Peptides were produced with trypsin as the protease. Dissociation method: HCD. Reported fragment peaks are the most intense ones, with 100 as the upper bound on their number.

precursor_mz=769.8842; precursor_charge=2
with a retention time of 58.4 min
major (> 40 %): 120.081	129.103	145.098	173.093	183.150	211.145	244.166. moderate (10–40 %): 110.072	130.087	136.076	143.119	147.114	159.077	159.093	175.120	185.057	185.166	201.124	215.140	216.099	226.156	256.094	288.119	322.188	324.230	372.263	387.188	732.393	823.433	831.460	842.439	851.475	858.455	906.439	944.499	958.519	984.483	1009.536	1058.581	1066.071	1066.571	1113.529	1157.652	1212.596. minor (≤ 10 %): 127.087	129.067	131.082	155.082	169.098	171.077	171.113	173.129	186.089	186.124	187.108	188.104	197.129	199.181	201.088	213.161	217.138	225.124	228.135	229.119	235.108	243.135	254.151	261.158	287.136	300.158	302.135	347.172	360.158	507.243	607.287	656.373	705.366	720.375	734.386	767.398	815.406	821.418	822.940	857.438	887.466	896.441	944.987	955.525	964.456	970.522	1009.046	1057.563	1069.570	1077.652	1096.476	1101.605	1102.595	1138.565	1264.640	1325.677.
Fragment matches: 120.081 immonium F, 129.103 y1-H2O+, 130.087 y1-NH3+, 147.114 y1+, 169.098 b2-H2O+, 187.108 b2+, 302.135 b3+, 507.243 y5+, 767.398 y7+, 896.441 y8+, 1138.565 y10+
Match: VSDVELEFLTGSDK
Chance of being right: 90%
Could also be: nothing close
Formula: C67H107N15O26; Intensity explained: 14%; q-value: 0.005; Observed mass: 1537.754 Da